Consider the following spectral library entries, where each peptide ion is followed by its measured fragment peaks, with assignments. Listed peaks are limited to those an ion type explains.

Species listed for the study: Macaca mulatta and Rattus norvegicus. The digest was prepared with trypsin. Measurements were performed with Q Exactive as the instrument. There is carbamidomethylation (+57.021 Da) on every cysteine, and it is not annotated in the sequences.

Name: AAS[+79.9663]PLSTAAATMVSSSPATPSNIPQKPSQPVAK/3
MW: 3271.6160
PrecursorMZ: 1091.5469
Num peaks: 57
226.116 7 internal PQ
270.142 9 internal PAT
280.163 31 internal PLS-H2O
298.172 4 internal PLS
299.132 6 internal PSN
309.153 13 b4-H3PO4+
310.076 9 b3+
313.148 4 internal PSQ
343.159 4 internal SSPA
354.210 10 internal PQK
367.193 7 internal PATP
378.137 6 internal S[+79.9663]PL
412.215 6 internal PSNI
414.267 29 y4+
422.236 13 b5-H3PO4+
492.214 14 a5+
509.267 12 b6-H3PO4+
520.209 5 b5+
540.312 10 y10++
541.296 4 internal PLSTAA
589.230 4 b6-H2O+
610.313 18 b7-H3PO4+
612.333 4 y6-NH3+
666.352 8 internal PQKPSQ
681.350 31 b8-H3PO4+
726.408 48 y7+
745.912 23 y14++
752.387 15 b9-H3PO4+
796.442 4 y15++
823.422 8 b10-H3PO4+
854.500 11 y8+
880.482 23 y17++
923.997 7 y18++
967.515 7 y19++
1004.446 4 b11-H2O+
1011.029 15 y20++
1055.518 4 b12-H3PO4+
1060.565 12 y21++
1079.610 100 y10+
1126.080 9 y22++
1154.579 6 b13-H3PO4+
1176.606 14 y23++
1192.700 5 y11+
1212.129 13 y24++
1247.649 15 y25++
1283.170 9 y26++
1306.738 4 y12+
1333.686 10 y27++
1377.202 16 y28++
1415.670 4 b16-H3PO4+
1473.796 5 y14-NH3+
1490.818 65 y14+
1591.862 9 y15+
1759.955 34 y17+
1846.981 7 y18+
1934.026 5 y19+
2021.068 11 y20+
Est. probability: 0.99

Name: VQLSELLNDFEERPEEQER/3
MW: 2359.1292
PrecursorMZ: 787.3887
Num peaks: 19
175.118 37 y1+
200.139 7 a2+
211.107 27 b2-NH3+
228.133 98 b2+
312.154 9 internal LSE-H2O
330.165 6 internal LSE
341.218 18 b3+
536.755 7 y8++
674.808 20 y10++
789.347 22 y12++
845.885 20 y13++
846.383 36 y13++ M+1
902.424 22 y14++
902.928 30 y14++ M+1
966.942 11 y15++
1010.460 98 y16++
1058.509 17 y17-NH3++
1067.006 100 y17++
1122.531 9 y18-NH3++
Est. probability: 0.90